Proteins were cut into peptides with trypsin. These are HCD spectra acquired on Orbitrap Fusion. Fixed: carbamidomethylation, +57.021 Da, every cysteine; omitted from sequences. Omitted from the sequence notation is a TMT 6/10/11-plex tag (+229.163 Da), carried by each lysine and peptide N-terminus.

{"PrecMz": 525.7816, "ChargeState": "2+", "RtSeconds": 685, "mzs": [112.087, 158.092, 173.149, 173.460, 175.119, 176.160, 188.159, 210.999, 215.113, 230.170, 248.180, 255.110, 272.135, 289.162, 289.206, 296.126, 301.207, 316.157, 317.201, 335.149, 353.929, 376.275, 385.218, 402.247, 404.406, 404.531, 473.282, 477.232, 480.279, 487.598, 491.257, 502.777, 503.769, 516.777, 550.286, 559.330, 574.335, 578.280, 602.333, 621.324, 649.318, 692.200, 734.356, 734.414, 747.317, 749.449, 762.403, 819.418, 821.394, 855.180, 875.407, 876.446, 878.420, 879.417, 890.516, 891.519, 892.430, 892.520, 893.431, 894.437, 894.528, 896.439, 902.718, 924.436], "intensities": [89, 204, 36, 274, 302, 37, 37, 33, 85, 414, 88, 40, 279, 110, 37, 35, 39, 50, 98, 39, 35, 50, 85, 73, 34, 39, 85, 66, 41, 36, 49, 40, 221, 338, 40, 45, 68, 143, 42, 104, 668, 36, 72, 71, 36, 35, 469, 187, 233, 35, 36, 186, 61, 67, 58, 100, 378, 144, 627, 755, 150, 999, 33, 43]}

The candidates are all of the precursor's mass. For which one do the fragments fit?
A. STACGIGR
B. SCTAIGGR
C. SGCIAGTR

Candidate B. In terms of matched b and y ions, the counts are 7 for A, 13 for B and 4 for C.

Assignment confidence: secure
Identified fragments: y1 (175.119) | y3 (289.162) | y4 (402.247) | y5 (473.282) | y6 (574.335) | y7 (734.356) | b1 (317.201) | b2 (477.232) | b3 (578.280) | b4 (649.318) | b5 (762.403) | b6 (819.418) | b7 (876.446) | y1-NH3 (158.092) | y2-NH3 (215.113) | y3-NH3 (272.135) | y4-NH3 (385.218) | a1 (289.206) | a3 (550.286) | a4 (621.324) | p-H2O 2+ (516.777) | R-NH3 immonium (112.087) | cleaved tag (230.170)